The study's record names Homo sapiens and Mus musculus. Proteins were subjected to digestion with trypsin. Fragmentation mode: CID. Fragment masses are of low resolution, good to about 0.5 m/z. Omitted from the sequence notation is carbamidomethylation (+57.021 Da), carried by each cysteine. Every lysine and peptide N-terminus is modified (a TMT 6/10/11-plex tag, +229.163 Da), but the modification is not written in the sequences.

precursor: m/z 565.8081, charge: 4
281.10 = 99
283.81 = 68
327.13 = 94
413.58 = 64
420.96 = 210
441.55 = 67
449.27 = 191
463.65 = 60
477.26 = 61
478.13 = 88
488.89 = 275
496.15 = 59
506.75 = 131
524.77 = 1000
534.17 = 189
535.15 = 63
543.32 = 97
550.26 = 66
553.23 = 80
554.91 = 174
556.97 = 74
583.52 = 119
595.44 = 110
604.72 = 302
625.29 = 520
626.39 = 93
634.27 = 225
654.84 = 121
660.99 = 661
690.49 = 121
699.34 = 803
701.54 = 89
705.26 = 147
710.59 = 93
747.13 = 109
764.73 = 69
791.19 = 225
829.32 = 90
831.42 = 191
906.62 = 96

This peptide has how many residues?
Number of residues: 18.

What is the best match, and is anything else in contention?
LLSHCLLVTLASHHPADF (almost certain, 99%)

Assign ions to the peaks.
y(2)+ = 281.10 | b(5)++ = 420.96 | y(4)+ = 449.27 | b(6)++ = 477.26 | y(9)-H2O++ = 488.89 | b(7)++ = 534.17 | b(3)+ = 543.32 | b(8)++ = 583.52 | b(14)+++ = 604.72 | b(9)++ or y(17)-H2O+++ = 634.27 | b(16)+++ = 660.99 | b(10)++ = 690.49 | b(17)+++ = 699.34 | y(6)-H2O+ = 705.26 | y(14)++ = 791.19 | b(14)++ = 906.62

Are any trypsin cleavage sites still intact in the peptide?
No missed cleavages.

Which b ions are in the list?
b3, b5, b6, b7, b8, b10, b14, b16 and b17.

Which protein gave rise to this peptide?
Hemoglobin subunit alpha (Hba, P01942, Mus musculus), residues 101 to 118; number of other genes with the same peptide: 6.

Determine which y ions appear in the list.
y2, y4 and y14.